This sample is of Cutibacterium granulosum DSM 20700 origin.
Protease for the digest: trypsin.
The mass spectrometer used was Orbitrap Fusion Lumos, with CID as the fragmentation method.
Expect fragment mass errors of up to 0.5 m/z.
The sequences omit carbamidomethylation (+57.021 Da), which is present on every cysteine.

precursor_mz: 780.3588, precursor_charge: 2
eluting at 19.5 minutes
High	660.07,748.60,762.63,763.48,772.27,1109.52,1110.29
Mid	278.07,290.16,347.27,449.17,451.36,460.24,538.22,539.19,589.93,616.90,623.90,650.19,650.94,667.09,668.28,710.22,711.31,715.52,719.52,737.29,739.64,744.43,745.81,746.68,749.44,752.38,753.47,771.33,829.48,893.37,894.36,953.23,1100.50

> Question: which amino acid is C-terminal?
Arginine (R)

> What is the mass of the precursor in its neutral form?
Result 1558.703 Da; calc: (m/z − 1.00728) × 2.

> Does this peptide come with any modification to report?
Yes, this peptide has oxidation on M10.

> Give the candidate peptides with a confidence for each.
IEAHSENTAM(+15.99)IGDR, probability 0.99

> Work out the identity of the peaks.
y2 at 290.16, y3 at 347.27, y4 at 460.24, b5 at 538.22, y11++ at 623.90, precursor-H2O++ at 771.33, precursor-NH3++ at 772.27, y8 at 893.37, y8 M+1 at 894.36, b10 at 1100.50, y10 at 1109.52

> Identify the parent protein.
HAD family hydrolase (H641_05761, U1EXL8), residues 197 to 210.

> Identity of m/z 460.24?
At m/z 460.24 the ion is y4, which denotes the last 4 residues (IGDR), charge 1+.

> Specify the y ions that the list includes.
y2, y3, y4, y8, y10 and y11.